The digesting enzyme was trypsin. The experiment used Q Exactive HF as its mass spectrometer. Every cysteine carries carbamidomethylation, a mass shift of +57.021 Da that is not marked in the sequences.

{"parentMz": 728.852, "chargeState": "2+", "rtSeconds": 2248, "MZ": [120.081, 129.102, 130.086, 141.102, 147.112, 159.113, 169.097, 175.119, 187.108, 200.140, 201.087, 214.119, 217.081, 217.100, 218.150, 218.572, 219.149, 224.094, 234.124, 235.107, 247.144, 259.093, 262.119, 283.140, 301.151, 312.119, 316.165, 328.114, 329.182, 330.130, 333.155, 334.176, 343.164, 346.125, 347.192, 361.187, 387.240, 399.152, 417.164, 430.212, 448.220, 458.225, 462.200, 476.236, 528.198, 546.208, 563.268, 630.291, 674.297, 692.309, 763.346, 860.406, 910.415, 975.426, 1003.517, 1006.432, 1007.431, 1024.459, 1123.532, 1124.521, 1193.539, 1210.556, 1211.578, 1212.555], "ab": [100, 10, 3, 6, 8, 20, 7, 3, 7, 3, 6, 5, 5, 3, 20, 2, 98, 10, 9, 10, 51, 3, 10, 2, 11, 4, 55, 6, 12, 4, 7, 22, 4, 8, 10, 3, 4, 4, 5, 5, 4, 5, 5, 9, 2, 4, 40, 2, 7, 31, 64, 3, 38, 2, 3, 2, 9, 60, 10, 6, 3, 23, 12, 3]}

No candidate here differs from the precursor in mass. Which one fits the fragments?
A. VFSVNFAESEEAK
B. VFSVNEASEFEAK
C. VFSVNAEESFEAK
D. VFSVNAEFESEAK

A = VFSVNFAESEEAK. The counts of b and y ions that match are 13 for A, 9 for B, 9 for C and 10 for D.

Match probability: 0.99
Ions assigned:
- F immonium, 120.081
- a2, 219.149
- y7, 763.346
- y9, 1024.459
- b3-H2O, 316.165
- b2, 247.144
- y5, 563.268
- y8, 910.415
- y6, 692.309
- y11, 1210.556
- b3, 334.176
- internal-SV-CO, 159.113
- y2, 218.150
- y3-H2O, 329.182
- internal-SVN, 301.151
- internal-FS, 235.107
- internal-NF, 262.119
- y1-H2O, 129.102
- y10, 1123.532
- y3, 347.192
- y9-NH3, 1007.431
- internal-NF-CO, 234.124
- y4, 476.236
- y1, 147.112
- internal-ESE, 346.125
- internal-SV-H2O, 169.097
- internal-NFA, 333.155
- y6-H2O, 674.297
- internal-SV, 187.108
- internal-AE, 201.087
- internal-ESE-H2O, 328.114
- internal-VN, 214.119
- internal-NFAE, 462.200
- internal-ES, 217.081
- y4-H2O, 458.225
- internal-AESE, 417.164
- internal-FSVN, 448.220
- internal-EEA, 330.130
- internal-EEA-H2O, 312.119
- internal-EE, 259.093
- internal-VNF, 361.187
- y1-NH3, 130.086
- y2-H2O, 200.140
- y11-NH3, 1193.539
- internal-SVN-H2O, 283.140